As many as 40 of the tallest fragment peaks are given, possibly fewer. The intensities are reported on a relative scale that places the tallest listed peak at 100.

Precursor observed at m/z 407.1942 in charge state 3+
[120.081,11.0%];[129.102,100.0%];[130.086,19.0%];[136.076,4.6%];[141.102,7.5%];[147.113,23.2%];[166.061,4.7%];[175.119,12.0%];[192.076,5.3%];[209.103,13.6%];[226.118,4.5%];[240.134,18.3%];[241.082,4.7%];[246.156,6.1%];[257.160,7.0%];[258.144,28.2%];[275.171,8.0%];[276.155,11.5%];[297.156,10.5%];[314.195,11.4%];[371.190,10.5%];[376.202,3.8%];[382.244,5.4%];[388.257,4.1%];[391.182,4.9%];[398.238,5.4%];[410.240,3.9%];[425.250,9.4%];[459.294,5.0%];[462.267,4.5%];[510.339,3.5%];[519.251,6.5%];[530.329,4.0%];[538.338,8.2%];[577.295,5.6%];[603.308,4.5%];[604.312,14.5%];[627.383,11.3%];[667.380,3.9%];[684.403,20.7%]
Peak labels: 147.113 y1 +K, 276.155 y2 +E, 391.182 y3 +D, 129.102 y1-18, 130.086 y1-17, 258.144 y2-18
Call: IKEAEEEDEK
Confidence: 0.90
Other contenders: none
Modified residues: none
Calculated monoisotopic mass: 1218.5616 Da
Error: -0.7 ppm
Backbone bonds with an ion: 3 of 9
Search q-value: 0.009
From protein: Kinetochore protein NDC80 homolog (NDC80, O14777)
Protein positions: 518-527
Probable co-eluting peptide: KGPAAIQK (2+), giving 275.171 y2, 388.257 y3, 425.250 b5, 459.294 y4, 530.329 y5, 538.338 b6, 627.383 y6, 684.403 y7

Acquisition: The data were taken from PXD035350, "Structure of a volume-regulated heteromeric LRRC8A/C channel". The study covers Homo sapiens and Mus musculus. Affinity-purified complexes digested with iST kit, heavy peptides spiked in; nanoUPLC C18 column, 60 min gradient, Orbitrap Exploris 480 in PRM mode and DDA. The peptides come from proteins digested with trypsin. Acquisition was done on Orbitrap Exploris 480.